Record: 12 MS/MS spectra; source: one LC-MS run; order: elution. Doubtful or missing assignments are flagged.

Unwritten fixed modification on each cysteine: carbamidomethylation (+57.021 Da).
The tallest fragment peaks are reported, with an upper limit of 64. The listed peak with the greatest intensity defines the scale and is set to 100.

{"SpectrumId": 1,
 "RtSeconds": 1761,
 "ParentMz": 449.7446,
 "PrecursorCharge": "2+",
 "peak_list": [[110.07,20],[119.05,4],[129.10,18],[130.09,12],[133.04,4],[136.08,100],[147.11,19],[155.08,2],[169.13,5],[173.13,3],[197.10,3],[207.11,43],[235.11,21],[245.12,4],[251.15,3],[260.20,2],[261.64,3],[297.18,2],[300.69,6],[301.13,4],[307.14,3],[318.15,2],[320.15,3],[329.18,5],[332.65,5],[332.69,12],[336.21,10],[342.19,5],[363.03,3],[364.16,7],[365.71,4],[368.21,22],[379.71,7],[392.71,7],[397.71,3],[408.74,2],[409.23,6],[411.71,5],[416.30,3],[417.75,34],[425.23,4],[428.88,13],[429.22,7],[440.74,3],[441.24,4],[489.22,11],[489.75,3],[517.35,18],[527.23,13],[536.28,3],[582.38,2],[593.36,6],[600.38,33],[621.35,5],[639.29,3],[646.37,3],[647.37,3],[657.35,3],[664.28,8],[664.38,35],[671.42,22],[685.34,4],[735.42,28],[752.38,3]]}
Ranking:
#1 YAM(+15.99)TRIK, 0.99
Explained intensity: 69% | Protein match: Fumarate hydratase, mitochondrial (FH, P07954) | Protein positions: 257-263 | Species: Homo sapiens | Precursor neutral mass: 897.475 Da
Matched peaks:
  147.11 y1
  260.20 y2
  416.30 y3
  517.35 y4
  664.38 y5
  332.69 y5 2+
  735.42 y6
  368.21 y6 2+
  235.11 b2
  639.29 b5
  320.15 b5 2+
  752.38 b6
  129.10 y1-H2O
  130.09 y1-NH3
  600.38 y5-CH4SO
  646.37 y5-H2O
  300.69 y5-CH4SO 2+
  671.42 y6-CH4SO
  336.21 y6-CH4SO 2+
  318.15 b3-CH4SO
  207.11 a2
  417.75 prec-CH4SO 2+
  440.74 prec-H2O 2+
  441.24 prec-NH3 2+
  136.08 imm(Y)

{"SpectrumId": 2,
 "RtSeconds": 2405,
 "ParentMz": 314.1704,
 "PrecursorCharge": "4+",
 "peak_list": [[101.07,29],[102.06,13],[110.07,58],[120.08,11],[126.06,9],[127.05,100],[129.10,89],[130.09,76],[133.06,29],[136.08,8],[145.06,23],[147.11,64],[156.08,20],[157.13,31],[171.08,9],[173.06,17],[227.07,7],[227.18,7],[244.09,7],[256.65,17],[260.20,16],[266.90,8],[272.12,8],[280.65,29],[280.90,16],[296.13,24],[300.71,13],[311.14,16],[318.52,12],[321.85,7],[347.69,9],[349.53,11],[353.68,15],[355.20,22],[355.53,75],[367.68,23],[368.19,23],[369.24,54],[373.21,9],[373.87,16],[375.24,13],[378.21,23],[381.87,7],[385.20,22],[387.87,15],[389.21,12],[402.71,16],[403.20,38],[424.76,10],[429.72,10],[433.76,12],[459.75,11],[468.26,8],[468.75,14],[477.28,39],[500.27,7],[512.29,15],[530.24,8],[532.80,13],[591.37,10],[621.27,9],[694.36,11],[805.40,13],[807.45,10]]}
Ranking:
#1 GDQSEHRLALK, 0.99
Explained intensity: 39% | Protein match: Glycine N-methyltransferase (GNMT, Q14749) | Protein positions: 151-161 | Species: Homo sapiens | Precursor neutral mass: 1252.652 Da
Matched peaks:
  147.11 y1
  260.20 y2
  300.71 y5 2+
  369.24 y6 2+
  433.76 y7 2+
  477.28 y8 2+
  318.52 y8 3+
  173.06 b2
  129.10 y1-H2O
  130.09 y1-NH3
  424.76 y7-H2O 2+
  532.80 y9-NH3 2+
  145.06 a2
  101.07 imm(Q)
  102.06 imm(E)
  110.07 imm(H)

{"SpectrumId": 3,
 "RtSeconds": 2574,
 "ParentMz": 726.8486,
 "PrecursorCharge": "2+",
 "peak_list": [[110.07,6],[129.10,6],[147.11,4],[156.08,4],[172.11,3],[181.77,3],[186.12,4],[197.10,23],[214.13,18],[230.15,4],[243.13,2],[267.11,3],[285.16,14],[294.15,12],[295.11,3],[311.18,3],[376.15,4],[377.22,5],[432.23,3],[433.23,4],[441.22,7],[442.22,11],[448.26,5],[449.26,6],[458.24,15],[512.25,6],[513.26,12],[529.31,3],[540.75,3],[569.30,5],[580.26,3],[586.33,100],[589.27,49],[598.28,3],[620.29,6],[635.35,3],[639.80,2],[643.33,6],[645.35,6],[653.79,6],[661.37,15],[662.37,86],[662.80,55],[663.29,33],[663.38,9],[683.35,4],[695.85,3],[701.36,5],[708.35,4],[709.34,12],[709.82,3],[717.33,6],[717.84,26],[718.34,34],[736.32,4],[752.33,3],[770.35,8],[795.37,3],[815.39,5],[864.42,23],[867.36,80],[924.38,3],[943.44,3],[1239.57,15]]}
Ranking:
#1 GRPYDYN(+0.98)GPREK, 0.99
Explained intensity: 51% | Protein match: Protein disulfide-isomerase A4 (PDIA4, P13667) | Protein positions: 261-272 | Species: Homo sapiens | Precursor neutral mass: 1451.683 Da
Matched peaks:
  147.11 y1
  529.31 y4
  586.33 y5
  701.36 y6
  864.42 y7
  1239.57 y10
  620.29 y10 2+
  214.13 b2
  311.18 b3
  589.27 b5
  752.33 b6
  867.36 b7
  924.38 b8
  653.79 b11 2+
  129.10 y1-H2O
  569.30 y5-NH3
  683.35 y6-H2O
  197.10 b2-NH3
  580.26 b10-H2O 2+
  717.84 prec-H2O 2+
  718.34 prec-NH3 2+
  376.15 internal-PYD

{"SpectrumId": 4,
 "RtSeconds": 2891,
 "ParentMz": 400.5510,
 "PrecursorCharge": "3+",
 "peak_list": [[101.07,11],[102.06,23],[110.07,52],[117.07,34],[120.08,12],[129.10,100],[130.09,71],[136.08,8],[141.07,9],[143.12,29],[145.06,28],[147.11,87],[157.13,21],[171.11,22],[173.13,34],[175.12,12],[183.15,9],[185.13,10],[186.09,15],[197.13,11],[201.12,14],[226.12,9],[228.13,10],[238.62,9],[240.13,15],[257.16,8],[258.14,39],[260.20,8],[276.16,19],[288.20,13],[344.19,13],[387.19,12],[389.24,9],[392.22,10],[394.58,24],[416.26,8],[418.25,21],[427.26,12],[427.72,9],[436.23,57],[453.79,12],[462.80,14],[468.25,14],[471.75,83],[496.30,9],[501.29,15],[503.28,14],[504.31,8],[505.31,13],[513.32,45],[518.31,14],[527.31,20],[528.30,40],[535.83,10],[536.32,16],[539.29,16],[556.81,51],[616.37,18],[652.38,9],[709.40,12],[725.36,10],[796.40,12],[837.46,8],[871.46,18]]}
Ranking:
#1 SGLAPRVDQEK, 0.99
Explained intensity: 57% | Protein match: Peroxisomal membrane protein 11B (PEX11B, O96011) | Protein positions: 108-118 | Species: Homo sapiens | Precursor neutral mass: 1198.631 Da
Matched peaks:
  147.11 y1
  276.16 y2
  871.46 y7
  436.23 y7 2+
  471.75 y8 2+
  528.30 y9 2+
  556.81 y10 2+
  145.06 b2
  258.14 b3
  129.10 y1-H2O
  130.09 y1-NH3
  387.19 y3-NH3
  240.13 b3-H2O
  117.07 a2
  143.12 internal-GL-CO
  157.13 internal-LA-CO
  171.11 internal-GL
  185.13 internal-LA
  468.25 internal-PRVD
  725.36 internal-PRVDQE
  101.07 imm(Q)
  102.06 imm(E)

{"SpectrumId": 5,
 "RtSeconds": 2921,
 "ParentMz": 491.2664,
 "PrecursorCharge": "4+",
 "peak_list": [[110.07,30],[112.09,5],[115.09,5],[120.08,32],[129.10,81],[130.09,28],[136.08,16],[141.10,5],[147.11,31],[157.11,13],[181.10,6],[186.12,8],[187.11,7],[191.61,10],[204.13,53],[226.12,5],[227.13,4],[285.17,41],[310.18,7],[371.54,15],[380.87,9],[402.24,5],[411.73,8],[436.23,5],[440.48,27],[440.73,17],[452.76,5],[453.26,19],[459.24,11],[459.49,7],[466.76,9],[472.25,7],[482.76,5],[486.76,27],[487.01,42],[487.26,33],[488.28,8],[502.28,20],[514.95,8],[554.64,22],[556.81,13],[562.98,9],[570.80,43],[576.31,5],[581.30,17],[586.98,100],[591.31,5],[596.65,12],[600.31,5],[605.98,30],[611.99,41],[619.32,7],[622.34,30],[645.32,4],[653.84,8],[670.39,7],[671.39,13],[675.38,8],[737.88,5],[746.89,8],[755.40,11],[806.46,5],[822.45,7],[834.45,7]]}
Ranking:
#1 RQPAPPREAHFVRTN(+0.98)GK, 0.99
Explained intensity: 67% | Protein match: Large ribosomal subunit protein eL21 (RPL21, P46778) | Protein positions: 130-146 | Species: Homo sapiens | Precursor neutral mass: 1961.036 Da
Matched peaks:
  147.11 y1
  204.13 y2
  576.31 y5
  675.38 y6
  822.45 y7
  411.73 y7 2+
  755.40 y13 2+
  285.17 b2
  191.61 b3 2+
  453.26 b4
  227.13 b4 2+
  402.24 b7 2+
  466.76 b8 2+
  502.28 b9 2+
  570.80 b10 2+
  380.87 b10 3+
  514.95 b13 3+
  586.98 b15 3+
  605.98 b16 3+
  129.10 y1-H2O
  130.09 y1-NH3
  186.12 y2-H2O
  187.11 y2-NH3
  746.89 y13-NH3 2+
  436.23 b4-NH3
  486.76 prec-H2O 4+
  487.01 prec-NH3 4+
  226.12 internal-QP
  472.25 internal-VRTN(+0.98)
  110.07 imm(H)
  112.09 imm(R-NH3)
  120.08 imm(F)
  487.26 prec-NH3 4+ M+1

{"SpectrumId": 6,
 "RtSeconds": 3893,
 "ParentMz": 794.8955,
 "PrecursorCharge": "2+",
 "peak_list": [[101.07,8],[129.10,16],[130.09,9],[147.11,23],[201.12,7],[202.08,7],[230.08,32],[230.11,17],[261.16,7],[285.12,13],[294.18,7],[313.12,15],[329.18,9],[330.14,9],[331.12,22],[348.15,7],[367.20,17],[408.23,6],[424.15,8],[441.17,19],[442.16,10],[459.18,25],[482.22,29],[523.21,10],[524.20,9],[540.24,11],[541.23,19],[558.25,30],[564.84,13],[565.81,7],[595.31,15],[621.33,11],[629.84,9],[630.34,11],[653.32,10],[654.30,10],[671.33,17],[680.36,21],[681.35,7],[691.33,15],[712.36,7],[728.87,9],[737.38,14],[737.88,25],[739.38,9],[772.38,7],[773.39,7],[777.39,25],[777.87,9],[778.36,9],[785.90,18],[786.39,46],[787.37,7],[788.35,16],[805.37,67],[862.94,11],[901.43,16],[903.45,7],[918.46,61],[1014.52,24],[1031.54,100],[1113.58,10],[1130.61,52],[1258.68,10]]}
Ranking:
#1 N(+0.98)NTQVLINCRNNK, 0.90
#2 NN(+0.98)TQVLINCRNNK, 0.10
Explained intensity: 75% | Protein match: Small nuclear ribonucleoprotein Sm D2 (SNRPD2, P62316) | Protein positions: 38-50 | Species: Homo sapiens | Precursor neutral mass: 1587.776 Da
Matched peaks under the best match:
  147.11 y1
  261.16 y2
  691.33 y5
  805.37 y6
  918.46 y7
  1031.54 y8
  1130.61 y9
  565.81 y9 2+
  1258.68 y10
  629.84 y10 2+
  680.36 y11 2+
  737.38 y12 2+
  230.08 b2
  331.12 b3
  459.18 b4
  558.25 b5
  671.33 b6
  129.10 y1-H2O
  130.09 y1-NH3
  788.35 y6-NH3
  901.43 y7-NH3
  1014.52 y8-NH3
  1113.58 y9-NH3
  621.33 y10-NH3 2+
  728.87 y12-NH3 2+
  313.12 b3-H2O
  441.17 b4-H2O
  442.16 b4-NH3
  540.24 b5-H2O
  541.23 b5-NH3
  653.32 b6-H2O
  654.30 b6-NH3
  202.08 a2
  785.90 prec-H2O 2+
  786.39 prec-NH3 2+
  230.11 internal-TQ
  329.18 internal-TQV
  101.07 imm(Q)
  630.34 y10 2+ M+1

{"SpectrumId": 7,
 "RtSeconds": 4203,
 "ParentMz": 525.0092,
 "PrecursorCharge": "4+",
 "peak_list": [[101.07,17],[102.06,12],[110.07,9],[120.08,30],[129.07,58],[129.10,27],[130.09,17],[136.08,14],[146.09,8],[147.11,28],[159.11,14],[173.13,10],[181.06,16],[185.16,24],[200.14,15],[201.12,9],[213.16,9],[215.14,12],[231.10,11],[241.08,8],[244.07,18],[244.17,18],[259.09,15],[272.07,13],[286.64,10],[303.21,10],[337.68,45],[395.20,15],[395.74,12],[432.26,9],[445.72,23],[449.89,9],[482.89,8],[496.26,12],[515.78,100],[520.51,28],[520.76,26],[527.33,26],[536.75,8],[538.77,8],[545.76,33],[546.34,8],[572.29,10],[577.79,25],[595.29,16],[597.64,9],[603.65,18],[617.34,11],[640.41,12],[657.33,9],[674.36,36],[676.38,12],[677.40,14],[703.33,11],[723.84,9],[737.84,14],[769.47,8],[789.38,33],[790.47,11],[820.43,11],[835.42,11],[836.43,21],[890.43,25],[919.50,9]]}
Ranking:
#1 QCGGTTRIFSVTN(+0.98)GGQERK, 0.99
Explained intensity: 43% | Protein match: Amine oxidase [flavin-containing] A (MAOA, P21397) | Protein positions: 200-218 | Species: Homo sapiens | Precursor neutral mass: 2096.008 Da
Matched peaks:
  147.11 y1
  303.21 y2
  432.26 y3
  617.34 y5
  674.36 y6
  337.68 y6 2+
  395.20 y7 2+
  890.43 y8
  445.72 y8 2+
  538.77 y10 2+
  603.65 y17 3+
  129.10 y1-H2O
  130.09 y1-NH3
  657.33 y6-NH3
  272.07 b2-NH3
  545.76 b10-H2O 2+
  595.29 b11-H2O 2+
  703.33 b13-H2O 2+
  101.07 a1
  520.51 prec-H2O 4+
  520.76 prec-NH3 4+
  173.13 internal-VT-CO
  201.12 internal-VT
  102.06 imm(E)
  120.08 imm(F)

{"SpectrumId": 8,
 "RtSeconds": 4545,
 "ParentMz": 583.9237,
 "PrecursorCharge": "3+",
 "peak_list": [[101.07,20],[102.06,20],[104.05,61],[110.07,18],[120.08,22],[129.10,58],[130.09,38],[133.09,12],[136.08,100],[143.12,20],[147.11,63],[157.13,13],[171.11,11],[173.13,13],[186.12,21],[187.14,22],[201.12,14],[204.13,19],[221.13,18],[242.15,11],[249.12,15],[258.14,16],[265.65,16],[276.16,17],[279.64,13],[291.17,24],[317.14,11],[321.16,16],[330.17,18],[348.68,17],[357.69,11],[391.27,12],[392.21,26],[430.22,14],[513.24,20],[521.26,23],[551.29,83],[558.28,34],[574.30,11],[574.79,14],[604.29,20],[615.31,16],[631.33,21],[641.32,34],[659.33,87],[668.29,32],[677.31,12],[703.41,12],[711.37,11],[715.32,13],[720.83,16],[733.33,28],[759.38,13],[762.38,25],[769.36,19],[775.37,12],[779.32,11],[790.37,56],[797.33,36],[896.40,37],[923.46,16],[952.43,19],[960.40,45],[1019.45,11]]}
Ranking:
#1 CRLQTMYEM(+15.99)ETSGK, 0.99
Explained intensity: 64% | Protein match: Mitochondrial ornithine transporter 1 (SLC25A15, Q9Y619) | Protein positions: 132-145 | Species: Homo sapiens | Precursor neutral mass: 1748.749 Da
Matched peaks:
  147.11 y1
  204.13 y2
  291.17 y3
  392.21 y4
  521.26 y5
  668.29 y6
  797.33 y7
  960.40 y8
  317.14 b2
  430.22 b3
  558.28 b4
  279.64 b4 2+
  659.33 b5
  330.17 b5 2+
  790.37 b6
  129.10 y1-H2O
  130.09 y1-NH3
  186.12 y2-H2O
  604.29 y6-CH4SO
  733.33 y7-CH4SO
  779.32 y7-H2O
  896.40 y8-CH4SO
  641.32 b5-H2O
  321.16 b5-H2O 2+
  631.33 a5
  762.38 a6
  242.15 internal-LQ
  101.07 imm(Q)
  102.06 imm(E)
  104.05 imm(M)
  136.08 imm(Y)

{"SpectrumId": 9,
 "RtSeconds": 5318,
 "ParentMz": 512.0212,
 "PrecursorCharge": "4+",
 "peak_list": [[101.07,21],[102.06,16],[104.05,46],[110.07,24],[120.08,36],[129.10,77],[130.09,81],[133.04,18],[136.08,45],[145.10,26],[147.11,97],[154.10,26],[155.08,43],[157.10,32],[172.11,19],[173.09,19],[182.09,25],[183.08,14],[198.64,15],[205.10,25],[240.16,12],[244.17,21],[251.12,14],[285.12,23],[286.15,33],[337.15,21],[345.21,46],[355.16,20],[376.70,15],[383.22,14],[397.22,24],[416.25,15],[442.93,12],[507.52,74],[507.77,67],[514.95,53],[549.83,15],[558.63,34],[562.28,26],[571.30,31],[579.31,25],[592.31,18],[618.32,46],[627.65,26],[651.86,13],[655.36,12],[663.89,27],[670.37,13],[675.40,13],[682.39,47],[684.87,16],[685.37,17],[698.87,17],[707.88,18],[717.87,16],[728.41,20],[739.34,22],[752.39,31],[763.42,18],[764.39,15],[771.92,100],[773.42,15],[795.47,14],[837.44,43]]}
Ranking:
#1 QAATMSEVEWRGRTVPVK, 0.90
Explained intensity: 53% | Protein match: Signal recognition particle subunit SRP68 (SRP68, Q9UHB9) | Protein positions: 289-306 | Species: Homo sapiens | Precursor neutral mass: 2044.056 Da
Matched peaks:
  147.11 y1
  549.83 y9 2+
  663.89 y11 2+
  442.93 y11 3+
  728.41 y12 2+
  771.92 y13 2+
  514.95 y13 3+
  837.44 y14 2+
  558.63 y14 3+
  592.31 y15 3+
  129.10 y1-H2O
  130.09 y1-NH3
  182.09 b2-H2O
  183.08 b2-NH3
  355.16 b4-NH3
  101.07 a1
  172.11 a2
  507.52 prec-H2O 4+
  507.77 prec-NH3 4+
  145.10 internal-AT-CO
  155.08 internal-AT-H2O
  173.09 internal-AT
  571.30 internal-VEWR
  102.06 imm(E)
  104.05 imm(M)

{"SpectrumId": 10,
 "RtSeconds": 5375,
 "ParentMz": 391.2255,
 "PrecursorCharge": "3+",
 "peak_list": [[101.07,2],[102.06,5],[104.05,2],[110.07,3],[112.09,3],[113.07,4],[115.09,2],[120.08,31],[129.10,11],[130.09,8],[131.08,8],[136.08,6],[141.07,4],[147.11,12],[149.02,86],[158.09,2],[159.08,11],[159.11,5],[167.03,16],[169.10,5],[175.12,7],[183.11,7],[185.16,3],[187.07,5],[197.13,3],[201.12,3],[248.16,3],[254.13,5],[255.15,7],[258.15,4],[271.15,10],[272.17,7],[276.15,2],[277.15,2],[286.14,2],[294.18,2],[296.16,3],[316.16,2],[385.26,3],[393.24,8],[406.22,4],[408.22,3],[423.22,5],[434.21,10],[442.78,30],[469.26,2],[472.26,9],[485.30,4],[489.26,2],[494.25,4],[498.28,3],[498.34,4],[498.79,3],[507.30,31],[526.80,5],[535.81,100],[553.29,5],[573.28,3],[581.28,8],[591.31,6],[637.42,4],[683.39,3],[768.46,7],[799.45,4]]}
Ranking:
#1 TGEVMRILPR, 0.99
Explained intensity: 44% | Protein match: NADH-ubiquinone oxidoreductase 75 kDa subunit, mitochondrial (NDUFS1, P28331) | Protein positions: 267-276 | Species: Homo sapiens | Precursor neutral mass: 1170.655 Da
Matched peaks:
  175.12 y1
  272.17 y2
  385.26 y3
  498.34 y4
  393.24 y6 2+
  442.78 y7 2+
  507.30 y8 2+
  535.81 y9 2+
  159.08 b2
  158.09 y1-NH3
  255.15 y2-NH3
  637.42 y5-NH3
  768.46 y6-NH3
  526.80 y9-H2O 2+
  141.07 b2-H2O
  131.08 a2
  187.07 internal-GE
  286.14 internal-GEV
  102.06 imm(E)
  104.05 imm(M)
  112.09 imm(R-NH3)

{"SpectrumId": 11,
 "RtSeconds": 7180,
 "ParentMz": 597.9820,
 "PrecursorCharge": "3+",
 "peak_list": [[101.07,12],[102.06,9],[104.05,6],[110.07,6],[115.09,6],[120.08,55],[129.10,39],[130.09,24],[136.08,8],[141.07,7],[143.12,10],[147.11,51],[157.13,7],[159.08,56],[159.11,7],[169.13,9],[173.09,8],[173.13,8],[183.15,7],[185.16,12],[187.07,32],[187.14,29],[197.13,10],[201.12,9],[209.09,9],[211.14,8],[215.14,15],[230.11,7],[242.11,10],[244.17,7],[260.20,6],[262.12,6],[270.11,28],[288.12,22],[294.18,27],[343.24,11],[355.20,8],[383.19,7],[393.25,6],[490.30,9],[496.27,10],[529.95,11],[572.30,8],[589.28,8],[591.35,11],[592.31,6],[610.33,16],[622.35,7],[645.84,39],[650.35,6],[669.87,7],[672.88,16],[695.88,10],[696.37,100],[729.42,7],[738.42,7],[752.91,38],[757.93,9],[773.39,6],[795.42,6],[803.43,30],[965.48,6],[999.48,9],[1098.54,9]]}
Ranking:
#1 DATLTALDRGQQ(+0.98)QVFK, 0.50
#2 DATLTALDRGQQQ(+0.98)VFK, 0.45
Protein match: Trifunctional enzyme subunit alpha, mitochondrial (HADHA, P40939) | Protein positions: 391-406 | Species: Homo sapiens | Precursor neutral mass: 1790.924 Da
Matched peaks under the best match:
  147.11 y1
  294.18 y2
  393.25 y3
  197.13 y3 2+
  650.35 y5
  496.27 y8 2+
  610.33 y10 2+
  645.84 y11 2+
  696.37 y12 2+
  752.91 y13 2+
  803.43 y14 2+
  187.07 b2
  288.12 b3
  129.10 y1-H2O
  130.09 y1-NH3
  270.11 b3-H2O
  383.19 b4-H2O
  159.08 a2
  173.09 internal-AT
  187.14 internal-TL-CO
  215.14 internal-TL
  101.07 imm(Q)
  120.08 imm(F)

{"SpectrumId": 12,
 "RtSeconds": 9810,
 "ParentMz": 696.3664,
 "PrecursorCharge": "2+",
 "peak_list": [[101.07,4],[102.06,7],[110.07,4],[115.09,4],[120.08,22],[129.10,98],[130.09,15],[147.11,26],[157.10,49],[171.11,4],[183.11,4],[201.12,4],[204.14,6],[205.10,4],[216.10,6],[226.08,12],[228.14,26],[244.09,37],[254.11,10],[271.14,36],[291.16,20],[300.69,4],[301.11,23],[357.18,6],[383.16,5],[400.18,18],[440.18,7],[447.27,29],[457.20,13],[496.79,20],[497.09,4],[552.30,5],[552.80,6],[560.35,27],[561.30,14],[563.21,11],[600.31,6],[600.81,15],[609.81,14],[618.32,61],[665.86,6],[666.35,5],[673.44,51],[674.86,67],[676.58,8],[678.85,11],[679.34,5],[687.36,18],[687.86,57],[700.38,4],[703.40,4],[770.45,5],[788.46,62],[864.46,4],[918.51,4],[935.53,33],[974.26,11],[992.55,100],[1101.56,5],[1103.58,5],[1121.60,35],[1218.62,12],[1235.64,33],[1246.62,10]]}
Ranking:
#1 (+43.01)-INEGFDLLRSGK, 0.99
Explained intensity: 81% | Protein match: Alcohol dehydrogenase 1C (ADH1C, P00326) | Protein positions: 356-367 | Species: Homo sapiens | Precursor neutral mass: 1390.718 Da
Matched peaks:
  147.11 y1
  204.14 y2
  291.16 y3
  447.27 y4
  560.35 y5
  673.44 y6
  788.46 y7
  935.53 y8
  992.55 y9
  496.79 y9 2+
  1121.60 y10
  561.30 y10 2+
  1235.64 y11
  618.32 y11 2+
  157.10 b1
  271.14 b2
  400.18 b3
  457.20 b4
  1101.56 b9
  130.09 y1-NH3
  770.45 y7-H2O
  918.51 y8-NH3
  1103.58 y10-H2O
  552.30 y10-H2O 2+
  552.80 y10-NH3 2+
  1218.62 y11-NH3
  609.81 y11-NH3 2+
  254.11 b2-NH3
  383.16 b3-NH3
  440.18 b4-NH3
  129.10 a1
  687.36 prec-H2O 2+
  687.86 prec-NH3 2+
  216.10 internal-NE-CO
  226.08 internal-NE-H2O
  244.09 internal-NE
  301.11 internal-NEG
  102.06 imm(E)
  120.08 imm(F)

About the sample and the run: Sample from Homo sapiens. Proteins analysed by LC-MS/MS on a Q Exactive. Sample details: method: Q Exactive, LC-MS/MS. The protease used was trypsin. How were the ions fragmented? By HCD.